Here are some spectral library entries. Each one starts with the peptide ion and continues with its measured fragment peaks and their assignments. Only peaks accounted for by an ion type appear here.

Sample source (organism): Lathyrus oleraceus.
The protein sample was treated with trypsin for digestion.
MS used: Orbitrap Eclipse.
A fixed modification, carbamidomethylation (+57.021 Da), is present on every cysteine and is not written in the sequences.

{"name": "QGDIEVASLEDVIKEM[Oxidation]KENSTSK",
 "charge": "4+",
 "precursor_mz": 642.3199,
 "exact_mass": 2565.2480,
 "moz": [827.41, 763.39, 927.47, 129.10, 962.99, 762.88, 883.95, 795.41, 526.22, 655.84, 525.23, 624.31, 397.17, 147.11, 818.41, 1069.50, 543.24, 782.37, 895.46, 695.34, 754.36, 599.29, 705.37, 415.18, 567.29, 1197.58],
 "intensity": [100, 67, 50, 49, 44, 39, 35, 33, 32, 31, 29, 26, 26, 24, 23, 23, 20, 20, 17, 17, 17, 16, 15, 14, 13, 13],
 "annotation": ["y14^2", "y13^2 13C", "y16^2", "y1-H2O", "y17^2", "y13^2", "y15^2", "y14-CH4SO^2", "b5-NH3", "y11^2", "b5-H2O", "b6-H2O", "b4-NH3", "y1", "y14-H2O^2", "y9", "b5", "b8-H2O", "b9-H2O", "b7-H2O", "y13-NH3^2", "y10^2", "y12^2", "internal GDIE", "y20^4", "y10"]}
Posterior probability: 99%

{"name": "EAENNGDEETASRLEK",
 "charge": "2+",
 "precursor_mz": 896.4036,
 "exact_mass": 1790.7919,
 "moz": [887.90, 1063.54, 1062.55, 804.46, 1234.58, 933.50, 787.86, 183.08, 173.09, 703.41, 632.37, 723.33, 147.11, 312.12, 545.34, 201.09, 129.10, 330.13],
 "intensity": [100, 28, 21, 17, 17, 14, 13, 12, 10, 10, 10, 9, 9, 7, 7, 6, 6, 5],
 "annotation": ["prec-NH3^2", "y9 13C", "y9", "y7", "y11", "y8", "y14-NH3^2", "b2-H2O", "a2", "y6", "y5", "y13-NH3^2", "y1", "b3-H2O", "y4", "b2", "y1-H2O", "b3"]}
Posterior probability: 99%